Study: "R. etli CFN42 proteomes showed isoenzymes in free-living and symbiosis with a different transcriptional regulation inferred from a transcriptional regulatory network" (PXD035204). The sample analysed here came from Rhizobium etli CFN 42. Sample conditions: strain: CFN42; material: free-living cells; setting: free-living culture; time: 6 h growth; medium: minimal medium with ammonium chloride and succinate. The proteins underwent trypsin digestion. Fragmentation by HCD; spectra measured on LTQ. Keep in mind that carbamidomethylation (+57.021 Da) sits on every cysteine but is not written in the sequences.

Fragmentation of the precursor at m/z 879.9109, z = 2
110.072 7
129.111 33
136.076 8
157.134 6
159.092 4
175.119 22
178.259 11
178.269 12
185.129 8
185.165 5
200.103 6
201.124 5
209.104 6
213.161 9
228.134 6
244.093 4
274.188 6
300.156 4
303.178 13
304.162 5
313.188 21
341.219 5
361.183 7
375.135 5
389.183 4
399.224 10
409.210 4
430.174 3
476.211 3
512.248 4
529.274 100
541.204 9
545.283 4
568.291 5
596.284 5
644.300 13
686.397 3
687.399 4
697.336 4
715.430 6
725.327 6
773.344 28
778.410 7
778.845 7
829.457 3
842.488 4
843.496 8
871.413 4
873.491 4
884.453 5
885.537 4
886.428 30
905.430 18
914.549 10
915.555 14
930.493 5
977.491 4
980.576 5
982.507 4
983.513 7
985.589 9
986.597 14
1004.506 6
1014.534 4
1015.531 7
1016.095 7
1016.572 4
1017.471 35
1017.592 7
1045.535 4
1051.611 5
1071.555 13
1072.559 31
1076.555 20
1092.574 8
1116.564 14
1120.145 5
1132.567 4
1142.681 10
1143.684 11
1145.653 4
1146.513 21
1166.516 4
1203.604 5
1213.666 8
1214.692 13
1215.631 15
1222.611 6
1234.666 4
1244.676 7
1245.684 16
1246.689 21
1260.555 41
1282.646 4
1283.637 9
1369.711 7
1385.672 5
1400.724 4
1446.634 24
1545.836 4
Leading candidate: IAQWNEMIEDPEQR (99%)
Modified residues: none | Chemical formula: C75H115N21O26S | Calculated monoisotopic mass: 1757.8043 Da | Share of listed intensity explained: 39% | Bonds covered: 11 of 13 | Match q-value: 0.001 | Cleavage: one end was not made by the enzyme | Residues whose order the peaks leave open: I1-A2, P11-E12
Marked peaks: 157.134: a2+; 159.092: W immonium; 175.119: y1+; 185.129: b2+; 303.178: y2+; 313.188: b3+; 375.135: internal-NEM; 430.174: internal-WNE; 512.248: y4-NH3+; 529.274: y4+; 596.284: b5-NH3+; 644.300: y5+; 725.327: b6-NH3+; 773.344: y6+; 778.845: y12-H2O++; 886.428: y7+; 1017.471: y8+; 1146.513: y9+; 1260.555: y10+; 1446.634: y11+